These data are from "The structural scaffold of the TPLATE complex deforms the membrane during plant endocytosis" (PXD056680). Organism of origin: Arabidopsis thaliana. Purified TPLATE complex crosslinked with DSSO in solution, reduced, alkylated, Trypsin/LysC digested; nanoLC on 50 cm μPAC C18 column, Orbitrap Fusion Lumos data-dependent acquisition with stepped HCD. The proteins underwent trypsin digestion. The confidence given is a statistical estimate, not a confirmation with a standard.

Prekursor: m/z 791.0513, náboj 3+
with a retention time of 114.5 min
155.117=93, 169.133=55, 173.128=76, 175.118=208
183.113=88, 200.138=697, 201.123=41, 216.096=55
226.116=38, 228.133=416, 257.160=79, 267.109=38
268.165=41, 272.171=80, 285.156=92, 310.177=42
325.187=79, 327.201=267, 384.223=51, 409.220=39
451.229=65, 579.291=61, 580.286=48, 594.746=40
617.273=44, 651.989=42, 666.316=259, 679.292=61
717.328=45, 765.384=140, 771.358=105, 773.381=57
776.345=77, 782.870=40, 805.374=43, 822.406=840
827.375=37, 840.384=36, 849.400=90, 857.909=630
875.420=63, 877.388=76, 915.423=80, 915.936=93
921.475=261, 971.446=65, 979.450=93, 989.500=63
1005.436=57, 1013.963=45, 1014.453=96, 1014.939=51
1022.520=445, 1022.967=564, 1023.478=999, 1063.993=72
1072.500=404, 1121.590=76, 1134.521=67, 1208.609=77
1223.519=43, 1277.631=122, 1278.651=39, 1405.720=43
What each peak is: 173.128 int(VT-CO), 175.118 y1, 183.113 int(VT-H2O), 200.138 a2, 201.123 int(VT), 216.096 int(SQ), 226.116 y3++, 228.133 b2, 310.177 b3-NH3, 325.187 int(PVQ), 327.201 b3, 451.229 y3, 579.291 y4, 666.316 y5, 679.292 b6, 765.384 y6, 776.345 b7, 805.374 y7-NH3, 822.406 y7, 875.420 b8, 915.423 y16++, 921.475 y8, 979.450 y17++, 1013.963 y18-H2O++, 1014.453 y18-NH3++, 1022.520 y9, 1022.967 y18++, 1063.993 y19-NH3++, 1072.500 y19++, 1121.590 y10
Candidate: NLVSQDPVQC[Carbamidomethyl]SVTVGVSQFER with a sodium ion in place of a proton (+21.982 Da) (unlocalised)
How sure: 90%